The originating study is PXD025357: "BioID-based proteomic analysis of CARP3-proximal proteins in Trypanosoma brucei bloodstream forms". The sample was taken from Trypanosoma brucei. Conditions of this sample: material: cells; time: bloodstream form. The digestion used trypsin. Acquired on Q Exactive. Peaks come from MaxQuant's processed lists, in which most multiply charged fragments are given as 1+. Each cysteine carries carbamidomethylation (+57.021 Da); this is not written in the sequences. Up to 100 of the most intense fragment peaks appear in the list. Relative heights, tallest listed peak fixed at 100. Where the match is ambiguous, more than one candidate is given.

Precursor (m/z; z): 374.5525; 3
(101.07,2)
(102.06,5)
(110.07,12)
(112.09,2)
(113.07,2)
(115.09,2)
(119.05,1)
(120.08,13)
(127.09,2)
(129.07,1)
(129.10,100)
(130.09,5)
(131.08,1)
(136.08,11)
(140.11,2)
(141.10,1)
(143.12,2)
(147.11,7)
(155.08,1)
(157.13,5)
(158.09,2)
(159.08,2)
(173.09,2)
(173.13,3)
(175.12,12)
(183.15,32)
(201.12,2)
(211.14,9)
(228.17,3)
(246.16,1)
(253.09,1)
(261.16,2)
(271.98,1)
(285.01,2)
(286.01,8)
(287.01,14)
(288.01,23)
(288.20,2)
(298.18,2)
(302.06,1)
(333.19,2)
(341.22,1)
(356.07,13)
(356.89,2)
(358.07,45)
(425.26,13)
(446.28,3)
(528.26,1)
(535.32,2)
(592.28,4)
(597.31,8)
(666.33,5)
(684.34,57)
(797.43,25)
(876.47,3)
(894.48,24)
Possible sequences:
1. VKPLSGDHLR [99%]
Molecular formula: C49H84N16O14
Precursor mass error: +0.3 ppm
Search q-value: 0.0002
From protein: Uncharacterized protein (Tb11.01.2880, Q383H0)
Neutral mass: 1120.636 Da
Order not fixed by the main ion series: V1-K2, G6-D7
Peaks accounted for: 110.07: immonium H | 112.09: immonium R-NH3 | 158.09: y1-NH3 | 175.12: y1 | 211.14: b2-NH3 | 228.17: b2 | 288.20: y2 | 298.18: int. PLS | 425.26: y3 | 597.31: y5 | 666.33: y6-H2O | 684.34: y6 | 797.43: y7 | 876.47: y8-H2O | 894.48: y8